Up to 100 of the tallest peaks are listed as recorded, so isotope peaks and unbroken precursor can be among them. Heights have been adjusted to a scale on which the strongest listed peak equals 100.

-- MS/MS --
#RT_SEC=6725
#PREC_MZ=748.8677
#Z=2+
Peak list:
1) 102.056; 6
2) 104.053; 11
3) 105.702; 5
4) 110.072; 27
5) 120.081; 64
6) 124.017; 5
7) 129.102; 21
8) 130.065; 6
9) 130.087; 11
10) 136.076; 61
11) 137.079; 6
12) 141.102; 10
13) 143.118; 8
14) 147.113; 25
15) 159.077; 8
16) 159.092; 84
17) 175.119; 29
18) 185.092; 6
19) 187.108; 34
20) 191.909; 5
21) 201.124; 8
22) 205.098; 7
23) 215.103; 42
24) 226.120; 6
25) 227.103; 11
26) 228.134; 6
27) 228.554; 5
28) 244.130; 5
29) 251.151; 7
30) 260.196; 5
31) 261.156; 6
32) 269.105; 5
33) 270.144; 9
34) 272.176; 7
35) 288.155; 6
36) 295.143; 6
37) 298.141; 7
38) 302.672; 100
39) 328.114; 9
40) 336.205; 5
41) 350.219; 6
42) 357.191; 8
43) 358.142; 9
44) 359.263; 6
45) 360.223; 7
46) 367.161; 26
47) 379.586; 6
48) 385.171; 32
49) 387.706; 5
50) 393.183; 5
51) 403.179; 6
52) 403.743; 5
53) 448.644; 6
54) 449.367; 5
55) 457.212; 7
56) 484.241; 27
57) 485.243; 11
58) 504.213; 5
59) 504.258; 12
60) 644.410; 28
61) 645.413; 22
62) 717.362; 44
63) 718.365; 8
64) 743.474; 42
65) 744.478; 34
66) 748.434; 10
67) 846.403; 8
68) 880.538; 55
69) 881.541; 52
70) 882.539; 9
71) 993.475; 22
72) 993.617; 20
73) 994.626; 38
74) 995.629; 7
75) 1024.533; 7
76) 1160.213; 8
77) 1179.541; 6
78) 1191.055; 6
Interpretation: FGLWFEPEMVNK
Match probability: 99%
Also possible: -
PTMs: none
Elemental formula: C72H101N15O18S
Theoretical neutral mass: 1495.7170 Da
Bond coverage: 8 of 11
Neutral mass: 1495.721 Da
Residues the ladder does not order: F1-G2, P7-M9
Fragment matches:
- y1, 147.11
- y2, 261.16
- y3, 360.22
- y6, 717.36
- y7, 846.40
- y8, 993.48
- y9, 1179.54
- b2, 205.10
- b4, 504.26
- y1-H2O, 129.10
- y1-NH3, 130.09
- y2-NH3, 244.13
- GLW internal, 357.19
- PEM internal, 358.14
- PEMV internal, 457.21
- immonium E, 102.06
- immonium M, 104.05
- immonium F, 120.08
- immonium W, 159.09
- y6+i, 718.37

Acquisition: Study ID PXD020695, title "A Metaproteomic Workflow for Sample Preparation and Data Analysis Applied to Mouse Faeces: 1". Sample conditions: organism: mouse gut metagenome; material: faeces. Protein cleavage by trypsin. Acquisition: HCD on Q Exactive HF.